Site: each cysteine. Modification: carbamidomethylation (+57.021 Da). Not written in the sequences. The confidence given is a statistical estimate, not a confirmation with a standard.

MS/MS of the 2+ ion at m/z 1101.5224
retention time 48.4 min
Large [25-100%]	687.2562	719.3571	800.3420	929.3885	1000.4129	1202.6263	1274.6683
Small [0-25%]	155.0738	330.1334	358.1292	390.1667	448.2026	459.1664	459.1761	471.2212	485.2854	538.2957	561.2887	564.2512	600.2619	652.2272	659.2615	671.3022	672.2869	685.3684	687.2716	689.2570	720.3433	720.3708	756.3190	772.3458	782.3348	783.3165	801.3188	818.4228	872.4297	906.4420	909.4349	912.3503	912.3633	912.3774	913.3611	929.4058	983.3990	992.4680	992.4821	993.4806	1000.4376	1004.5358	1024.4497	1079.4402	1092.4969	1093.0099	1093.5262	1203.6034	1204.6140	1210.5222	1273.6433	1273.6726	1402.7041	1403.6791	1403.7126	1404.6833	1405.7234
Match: [Acetyl]-SAEENNIEAPTSVVGTIDGEK
Match probability: 99%
Alternatives: none
Calculated monoisotopic mass: 2201.0336 Da
Precursor error: -1.5 ppm
Intensity explained: 70%
Cleavages seen: 11 of 20
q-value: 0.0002
Source protein: ABC transmembrane type-1 domain-containing protein (NEF87_000725, A0ABY6HLP9)
Location: 2-22
Order taken from the database: S1-E3, P10-T11, S12-V13, G15-T16, D18-K21
Peak annotations: y4 = 448.2026, y5 +I = 561.2887, y7 +GT = 719.3571, y8 +V = 818.4228, y10 +SV = 1004.5358, y12 +PT = 1202.6263, y13 +A = 1273.6726, y14 +E = 1402.7041, y17 2+ +NNI = 872.4297, b3 +[Acetyl]-SAE = 330.1334, b4 +E = 459.1761, b6 +NN = 687.2562, b7 +I = 800.3420, b8 +E = 929.3885, b9 +A = 1000.4129, y19-H2O 2+ = 992.4821, b7-H2O = 782.3348, b7-NH3 = 783.3165, b8-NH3 = 912.3633, b9-NH3 = 983.3990, a6 = 659.2615, a7 = 772.3458, prec-H2O 2+ = 1092.4969, prec-NH3 2+ = 1093.0099, internal ENNI = 471.2212, y13 M+1 = 1274.6683, y14 M+1 = 1403.7126

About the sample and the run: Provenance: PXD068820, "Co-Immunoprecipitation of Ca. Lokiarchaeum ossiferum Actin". The sample originates from Candidatus Lokiarchaeum ossiferum. The sample: material: formaldehyde-crosslinked cell lysate; treatment: IgG beads (control); extract: immunoprecipitation, on-bead digest. Proteins were proteolysed with trypsin. Data were collected on timsTOF HT.